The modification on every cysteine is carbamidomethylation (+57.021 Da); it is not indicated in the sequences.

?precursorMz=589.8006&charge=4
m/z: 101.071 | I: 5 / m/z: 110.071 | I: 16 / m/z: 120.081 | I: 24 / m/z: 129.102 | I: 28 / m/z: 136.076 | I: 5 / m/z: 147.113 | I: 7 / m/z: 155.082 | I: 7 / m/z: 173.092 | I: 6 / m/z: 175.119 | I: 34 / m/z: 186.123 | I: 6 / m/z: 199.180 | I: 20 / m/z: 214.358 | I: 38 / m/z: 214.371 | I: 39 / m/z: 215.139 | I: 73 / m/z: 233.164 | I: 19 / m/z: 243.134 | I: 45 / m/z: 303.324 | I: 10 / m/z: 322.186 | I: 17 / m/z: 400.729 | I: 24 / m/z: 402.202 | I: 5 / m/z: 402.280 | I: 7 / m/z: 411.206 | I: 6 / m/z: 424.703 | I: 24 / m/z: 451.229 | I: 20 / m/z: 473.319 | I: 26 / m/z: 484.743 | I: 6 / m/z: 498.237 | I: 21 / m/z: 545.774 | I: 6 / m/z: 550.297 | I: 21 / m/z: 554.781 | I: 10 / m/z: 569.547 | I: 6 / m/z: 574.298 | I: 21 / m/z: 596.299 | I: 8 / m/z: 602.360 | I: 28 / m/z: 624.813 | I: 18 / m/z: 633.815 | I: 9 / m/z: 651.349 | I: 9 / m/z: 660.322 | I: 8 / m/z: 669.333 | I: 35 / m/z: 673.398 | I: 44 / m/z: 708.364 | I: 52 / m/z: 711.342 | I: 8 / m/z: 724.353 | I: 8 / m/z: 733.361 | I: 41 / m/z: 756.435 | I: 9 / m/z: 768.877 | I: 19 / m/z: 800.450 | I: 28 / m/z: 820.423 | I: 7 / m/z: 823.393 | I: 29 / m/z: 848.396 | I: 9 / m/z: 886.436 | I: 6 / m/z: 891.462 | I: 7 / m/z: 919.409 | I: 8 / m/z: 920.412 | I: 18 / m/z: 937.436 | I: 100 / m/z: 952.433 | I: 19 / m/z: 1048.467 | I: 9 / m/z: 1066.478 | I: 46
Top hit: EAPREQHFITGAQAM[+15.9949]AEAVKR
Chance of being right: 0.99
Alternatives: nothing close
Modifications: oxidation on M15; Calculated mass: 2355.1754 Da; Precursor error: -0.9 ppm; Explained intensity: 39%
Fragment annotation: immonium Q 101.071; immonium H 110.071; immonium F 120.081; a2 173.092; y1 175.119; y7-17^2 402.202; y3 402.280; b7^2 424.703; y4 473.319; b8^2 498.237; b9-18^2 545.774; b9^2 554.781; y11^2 574.298; b10-18^2 596.299; y5 602.360; y12^2 624.813; b11^2 633.815; b12-18^2 660.322; b12^2 669.333; y6 673.398; b6 711.342; b13-18^2 724.353; b13^2 733.361; y7-64 756.435; b14^2 768.877; y7 820.423; b7 848.396; y8 891.462

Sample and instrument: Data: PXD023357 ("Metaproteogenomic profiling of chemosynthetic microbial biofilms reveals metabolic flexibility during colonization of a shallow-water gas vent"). The sample: organism: microbial mat metagenome (Epsilon- and Gammaproteobacteria); material: filamentous microbial biofilm; setting: shallow-water marine gas vent, about 3 m depth; extract: total protein, Laemmli buffer and urea, in-gel trypsin digest; method: label-free nanoLC-MS/MS, C18, Q Exactive HF, data-dependent acquisition. The peptides come from proteins digested with trypsin.